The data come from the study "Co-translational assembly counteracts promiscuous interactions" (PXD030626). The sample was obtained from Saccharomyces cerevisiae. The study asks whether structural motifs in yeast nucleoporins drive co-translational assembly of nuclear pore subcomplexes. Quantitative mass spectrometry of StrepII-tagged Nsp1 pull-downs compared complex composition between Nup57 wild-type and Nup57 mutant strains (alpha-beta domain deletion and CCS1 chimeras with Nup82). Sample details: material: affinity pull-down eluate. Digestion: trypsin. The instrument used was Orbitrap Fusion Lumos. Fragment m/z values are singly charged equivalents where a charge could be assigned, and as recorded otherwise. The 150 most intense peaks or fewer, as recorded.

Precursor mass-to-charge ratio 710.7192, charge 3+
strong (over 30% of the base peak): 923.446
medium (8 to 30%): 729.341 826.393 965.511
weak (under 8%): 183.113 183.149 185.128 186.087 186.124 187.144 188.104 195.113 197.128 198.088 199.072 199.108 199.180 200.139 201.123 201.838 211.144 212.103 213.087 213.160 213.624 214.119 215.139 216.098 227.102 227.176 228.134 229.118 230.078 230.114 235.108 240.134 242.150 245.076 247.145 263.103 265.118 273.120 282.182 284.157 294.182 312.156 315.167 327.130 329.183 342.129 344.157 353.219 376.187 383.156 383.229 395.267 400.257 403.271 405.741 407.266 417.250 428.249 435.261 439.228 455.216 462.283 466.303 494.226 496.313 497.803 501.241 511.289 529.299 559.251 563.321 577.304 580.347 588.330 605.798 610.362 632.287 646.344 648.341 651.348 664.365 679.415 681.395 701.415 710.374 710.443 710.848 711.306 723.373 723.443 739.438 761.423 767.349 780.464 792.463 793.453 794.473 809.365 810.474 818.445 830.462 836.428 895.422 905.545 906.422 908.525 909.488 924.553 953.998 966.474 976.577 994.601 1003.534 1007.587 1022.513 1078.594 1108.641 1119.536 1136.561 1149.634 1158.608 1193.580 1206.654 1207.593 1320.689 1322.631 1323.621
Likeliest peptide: TVNITPLALANVPPPMYYR
Confidence in the match: 99%
Competing matches: none found
Mods: none; Chemical formula: C99H156N24O26S; Theoretical neutral mass: 2129.1343 Da; Precursor mass error: +0.7 ppm; Matched intensity: 66%; Bonds covered: 14 of 18; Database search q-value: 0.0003; Protein: Elongator complex protein 1 (IKI3, Q06706); Residues: 449-467; Organism: Saccharomyces cerevisiae; Order not fixed by the main ion series: T1-V2, P6-L7, Y17-R19
What each peak is: 501.241 y3; 632.287 y4; 729.341 y5; 826.393 y6; 923.446 y7; 1022.513 y8; 1136.561 y9; 1207.593 y10; 1320.689 y11; 965.511 y17(2+); 201.123 b2; 315.167 b3; 428.249 b4; 529.299 b5; 739.438 b7; 810.474 b8; 994.601 b10; 1108.641 b11; 809.365 y6-NH3; 906.422 y7-NH3; 1119.536 y9-NH3; 183.113 b2-H2O; 511.289 b5-H2O; 792.463 b8-H2O; 793.453 b8-NH3; 905.545 b9-H2O; 976.577 b10-H2O; 400.257 a4; 183.149 PL-CO internal; 185.128 LA internal; 186.087 AN internal; 186.124 VN-CO internal; 187.144 IT-CO internal; 195.113 PP internal; 197.128 VP internal; 199.108 TP internal; 200.139 NI-CO internal; 211.144 PL internal; 214.119 VN internal; 215.139 IT internal; 228.134 NI internal; 282.182 PLA internal; 294.182 VPP internal; 329.183 NIT internal; 383.229 TPLA internal; 395.267 PLAL internal; 466.303 PLALA internal; 580.347 PLALAN internal